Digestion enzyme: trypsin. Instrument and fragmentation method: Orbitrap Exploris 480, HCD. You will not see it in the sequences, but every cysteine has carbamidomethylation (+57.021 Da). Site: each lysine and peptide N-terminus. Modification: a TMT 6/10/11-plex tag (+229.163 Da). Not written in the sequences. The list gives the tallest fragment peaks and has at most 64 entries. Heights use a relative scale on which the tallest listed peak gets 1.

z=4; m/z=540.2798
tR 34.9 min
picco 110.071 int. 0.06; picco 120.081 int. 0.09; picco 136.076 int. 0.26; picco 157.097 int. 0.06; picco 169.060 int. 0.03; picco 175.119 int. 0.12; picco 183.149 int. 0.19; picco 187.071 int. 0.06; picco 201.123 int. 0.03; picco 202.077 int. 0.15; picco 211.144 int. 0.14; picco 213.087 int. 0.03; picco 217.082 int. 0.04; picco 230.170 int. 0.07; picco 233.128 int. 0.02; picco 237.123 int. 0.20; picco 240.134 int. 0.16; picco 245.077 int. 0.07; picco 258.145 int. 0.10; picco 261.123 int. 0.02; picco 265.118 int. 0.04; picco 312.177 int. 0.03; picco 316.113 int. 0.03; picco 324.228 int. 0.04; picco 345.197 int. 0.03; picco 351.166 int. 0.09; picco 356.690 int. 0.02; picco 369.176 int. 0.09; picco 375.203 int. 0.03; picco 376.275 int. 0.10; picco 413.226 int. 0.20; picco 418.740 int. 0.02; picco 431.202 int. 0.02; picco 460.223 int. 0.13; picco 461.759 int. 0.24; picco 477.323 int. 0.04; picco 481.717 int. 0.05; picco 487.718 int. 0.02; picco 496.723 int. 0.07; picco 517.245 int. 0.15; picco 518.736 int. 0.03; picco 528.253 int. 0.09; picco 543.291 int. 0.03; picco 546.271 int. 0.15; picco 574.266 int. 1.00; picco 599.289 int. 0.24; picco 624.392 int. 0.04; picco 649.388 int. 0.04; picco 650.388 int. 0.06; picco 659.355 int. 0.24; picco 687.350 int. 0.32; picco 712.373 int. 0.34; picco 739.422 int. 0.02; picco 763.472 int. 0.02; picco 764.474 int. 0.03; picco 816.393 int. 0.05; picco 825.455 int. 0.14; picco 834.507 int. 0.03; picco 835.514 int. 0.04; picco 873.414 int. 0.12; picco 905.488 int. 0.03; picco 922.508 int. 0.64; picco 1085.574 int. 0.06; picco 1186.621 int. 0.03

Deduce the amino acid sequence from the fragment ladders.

For the precursor at m/z 540.2798 in charge state 4+, the neutral mass is 2157.090 Da.

y ladder, starting at 19.018 for water plus a proton, read from the C-terminus:
y1 175.119: +156.101 = R
y2 312.177: +137.058 = H
y3 413.226: +101.049 = T
y4 528.253: +115.027 = D
y5 599.289: +71.036 = A
y6 712.373: +113.084 = L/I
y7 825.455: +113.082 = L/I
y8 922.508: +97.053 = P
y9 1085.574: +163.066 = Y
y10 1186.621: +101.047 = T
MH+ - last y ion: 971.48 = an unassigned stretch

Reading the b ions from the N-terminus, with a proton (1.007) as the start:
b1 345.197: +344.190 = D with the terminal +229.16
b2 460.223: +115.026 = maybe D
b3 517.245: +57.022 = G
b4 574.266: +57.021 = G
b5 687.350: +113.084 = L/I
b6 816.393: +129.043 = E
b7 873.414: +57.021 = G

Joining the ladders at b 873.414 and y 1186.621: 99.07 = V

Reading, N- to C-terminus: D[115.026]GGLEGVTYPLLADTHR (unresolved stretches are given as masses). Read L as L or I.

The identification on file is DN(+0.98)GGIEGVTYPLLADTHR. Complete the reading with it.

The gap of 115.026 is N(+0.98), calculated 115.027.
The peptide's calculated mass is 2157.091 Da.

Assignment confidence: confident, 99%
Labelled peaks: 110.071 = imm(H) | 136.076 = imm(Y) | 157.097 = internal-GV | 169.060 = internal-EG-H2O | 175.119 = y1 | 183.149 = internal-PL-CO | 187.071 = internal-EG | 201.123 = internal-VT | 211.144 = internal-PL | 217.082 = internal-DT | 230.170 = intact tag | 233.128 = internal-YP-CO | 237.123 = internal-TY-CO | 240.134 = internal-GVT-H2O | 258.145 = internal-GVT | 261.123 = internal-YP | 265.118 = internal-TY | 312.177 = y2 | 324.228 = internal-PLL | 345.197 = b1 | 356.690 = y6^2 | 413.226 = y3 | 460.223 = b2 | 461.759 = y8^2 | 517.245 = b3 | 528.253 = y4 | 543.291 = y9^2 | 546.271 = a4 | 574.266 = b4 | 599.289 = y5 | 659.355 = a5 | 687.350 = b5 | 712.373 = y6 | 816.393 = b6 | 825.455 = y7 | 873.414 = b7 | 905.488 = y8-NH3 | 922.508 = y8 | 1085.574 = y9 | 1186.621 = y10